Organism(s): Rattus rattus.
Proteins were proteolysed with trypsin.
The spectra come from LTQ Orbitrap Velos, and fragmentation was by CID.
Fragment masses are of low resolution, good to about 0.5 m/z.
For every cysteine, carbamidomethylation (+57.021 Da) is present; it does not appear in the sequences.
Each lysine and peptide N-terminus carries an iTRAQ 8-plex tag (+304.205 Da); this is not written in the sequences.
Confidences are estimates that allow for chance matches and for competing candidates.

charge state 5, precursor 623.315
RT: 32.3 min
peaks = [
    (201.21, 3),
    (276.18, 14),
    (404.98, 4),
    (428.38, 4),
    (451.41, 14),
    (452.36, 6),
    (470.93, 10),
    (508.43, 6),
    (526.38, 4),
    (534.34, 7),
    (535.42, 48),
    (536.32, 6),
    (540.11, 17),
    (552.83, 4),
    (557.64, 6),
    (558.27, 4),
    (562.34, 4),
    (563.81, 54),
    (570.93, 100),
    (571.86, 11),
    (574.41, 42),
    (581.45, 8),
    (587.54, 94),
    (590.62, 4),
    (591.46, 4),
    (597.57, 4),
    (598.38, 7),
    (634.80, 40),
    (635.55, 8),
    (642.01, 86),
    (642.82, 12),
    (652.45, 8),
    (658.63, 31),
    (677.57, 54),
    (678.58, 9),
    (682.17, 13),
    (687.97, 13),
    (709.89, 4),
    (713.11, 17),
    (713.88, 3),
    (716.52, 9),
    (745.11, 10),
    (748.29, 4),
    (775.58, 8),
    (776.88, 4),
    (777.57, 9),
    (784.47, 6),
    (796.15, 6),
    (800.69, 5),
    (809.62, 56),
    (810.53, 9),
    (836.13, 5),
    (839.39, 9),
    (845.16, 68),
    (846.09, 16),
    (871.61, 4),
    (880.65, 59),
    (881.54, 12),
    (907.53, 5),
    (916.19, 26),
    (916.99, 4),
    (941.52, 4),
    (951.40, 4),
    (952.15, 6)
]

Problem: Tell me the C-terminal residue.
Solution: Lysine (K)

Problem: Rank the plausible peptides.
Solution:
1. AEQQQREEAGGEAAAAAAERGEM(ox)K (confident)

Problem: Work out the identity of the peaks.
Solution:
ion	m/z
y1	451.41
y1 13C	452.36
y5²⁺	470.93
y6²⁺	535.42
y7²⁺	570.93
y2	598.38
y9²⁺	642.01
b8²⁺	652.45
y10²⁺	677.57
b9²⁺	687.97
y11²⁺	713.11
b10²⁺	716.52
b11²⁺	745.11
y4	784.47
b12²⁺	809.62
b22³⁺	839.39
b13²⁺	845.16
b14²⁺	880.65
b15²⁺	916.19
b16²⁺	951.40

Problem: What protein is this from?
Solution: AT-rich interaction domain 1A (Arid1a, D4A3E3, Rattus norvegicus), residues 26 to 49.

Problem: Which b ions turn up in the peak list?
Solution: b8, b9, b10, b11, b12, b13, b14, b15, b16 and b22.